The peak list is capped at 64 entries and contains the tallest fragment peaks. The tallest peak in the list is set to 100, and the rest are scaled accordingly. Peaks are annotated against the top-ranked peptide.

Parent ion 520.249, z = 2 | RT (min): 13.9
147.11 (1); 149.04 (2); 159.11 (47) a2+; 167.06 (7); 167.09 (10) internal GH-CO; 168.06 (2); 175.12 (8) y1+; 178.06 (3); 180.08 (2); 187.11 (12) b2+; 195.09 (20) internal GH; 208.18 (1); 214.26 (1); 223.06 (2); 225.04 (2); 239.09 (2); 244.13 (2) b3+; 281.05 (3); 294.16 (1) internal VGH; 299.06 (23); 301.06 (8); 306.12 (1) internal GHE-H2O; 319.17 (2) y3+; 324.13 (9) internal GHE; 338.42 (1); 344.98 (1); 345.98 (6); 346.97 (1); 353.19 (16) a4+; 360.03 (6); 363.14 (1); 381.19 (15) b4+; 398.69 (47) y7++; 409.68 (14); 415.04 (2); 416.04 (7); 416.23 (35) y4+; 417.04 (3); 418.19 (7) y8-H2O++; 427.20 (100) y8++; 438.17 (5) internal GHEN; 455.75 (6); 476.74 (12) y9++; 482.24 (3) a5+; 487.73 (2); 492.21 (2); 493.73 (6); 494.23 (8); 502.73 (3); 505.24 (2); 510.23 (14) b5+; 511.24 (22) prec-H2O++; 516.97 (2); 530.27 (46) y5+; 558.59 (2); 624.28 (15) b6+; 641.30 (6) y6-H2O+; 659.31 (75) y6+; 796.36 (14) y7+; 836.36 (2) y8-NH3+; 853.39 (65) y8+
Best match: SVGHENPGSR
Conf.: confident
Formula: C41H66N16O16
Monoisotopic mass: 1038.4843 Da
Matched intensity: 82%
Bond coverage: 8 of 9
Protein: Myeloid leukemia factor 1 (MLF1, P58340)
Protein's organism: Homo sapiens
Observed mass: 1038.483 Da

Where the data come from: The sample was sourced from Homo sapiens. Recorded for this sample: strain: HEK293T; material: virus-like particles; genotype: GAG-MYD88 bait. The protease here was trypsin. Fragmentation = HCD.